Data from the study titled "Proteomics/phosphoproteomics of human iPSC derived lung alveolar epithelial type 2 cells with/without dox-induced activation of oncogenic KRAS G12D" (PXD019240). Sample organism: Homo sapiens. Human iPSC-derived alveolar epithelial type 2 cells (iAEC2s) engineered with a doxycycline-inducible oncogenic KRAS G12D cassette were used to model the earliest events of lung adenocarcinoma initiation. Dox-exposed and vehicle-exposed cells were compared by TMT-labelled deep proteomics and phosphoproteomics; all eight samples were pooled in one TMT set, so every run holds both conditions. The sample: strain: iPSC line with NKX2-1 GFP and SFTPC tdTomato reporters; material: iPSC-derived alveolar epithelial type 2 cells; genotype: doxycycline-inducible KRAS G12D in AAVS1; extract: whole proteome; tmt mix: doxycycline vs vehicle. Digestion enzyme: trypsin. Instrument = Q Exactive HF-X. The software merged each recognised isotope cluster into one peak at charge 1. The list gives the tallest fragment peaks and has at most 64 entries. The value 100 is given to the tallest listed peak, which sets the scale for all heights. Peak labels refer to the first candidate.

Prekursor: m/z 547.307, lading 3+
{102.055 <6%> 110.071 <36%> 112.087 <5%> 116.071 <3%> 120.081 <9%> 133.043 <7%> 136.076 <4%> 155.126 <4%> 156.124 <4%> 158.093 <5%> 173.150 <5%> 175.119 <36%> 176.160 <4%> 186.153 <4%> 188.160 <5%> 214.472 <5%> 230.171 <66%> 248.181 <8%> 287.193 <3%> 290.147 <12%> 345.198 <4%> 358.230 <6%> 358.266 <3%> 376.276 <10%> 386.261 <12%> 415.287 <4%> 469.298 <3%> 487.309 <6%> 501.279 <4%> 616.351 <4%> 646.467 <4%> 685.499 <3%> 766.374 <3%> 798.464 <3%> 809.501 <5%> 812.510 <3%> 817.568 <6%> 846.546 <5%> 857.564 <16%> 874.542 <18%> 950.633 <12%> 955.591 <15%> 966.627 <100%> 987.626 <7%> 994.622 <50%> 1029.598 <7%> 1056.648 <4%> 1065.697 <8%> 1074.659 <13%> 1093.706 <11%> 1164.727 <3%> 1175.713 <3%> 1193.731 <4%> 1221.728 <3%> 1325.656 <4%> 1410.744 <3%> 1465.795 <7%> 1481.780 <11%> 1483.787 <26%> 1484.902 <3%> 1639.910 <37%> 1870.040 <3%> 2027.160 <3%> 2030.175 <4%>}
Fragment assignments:
- y1 +R, 175.119
- y2 +D, 290.147
- y6, 766.374
- b4, 874.542
- b5 +I, 987.626
- b6 +S, 1074.659
- b7 +F, 1221.728
- b9 +ED, 1465.795
- y1-NH3, 158.093
- b6-H2O, 1056.648
- a2, 646.467
- a4, 846.546
- a7, 1193.731
- prec, 1639.910
- Imm-E, 102.055
- Imm-R-NH3, 112.087
- Imm-F, 120.081
- cleaved tag, 230.171
Candidate peptides:
- (tmt)-SK(tmt)AEISFEDR - 0.99
Mods: a TMT 6/10/11-plex tag on the N-terminus and a TMT 6/10/11-plex tag on K2
Chemical formula: C66[13C]8H120N16[15N]2O23
Calculated mass: 1638.8983 Da
Share of listed intensity explained: 35%
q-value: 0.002
Protein match: Filamin-A (FLNA, P21333)
Cleavage: one end was not made by the enzyme
Stretches of unproven order: S1-E4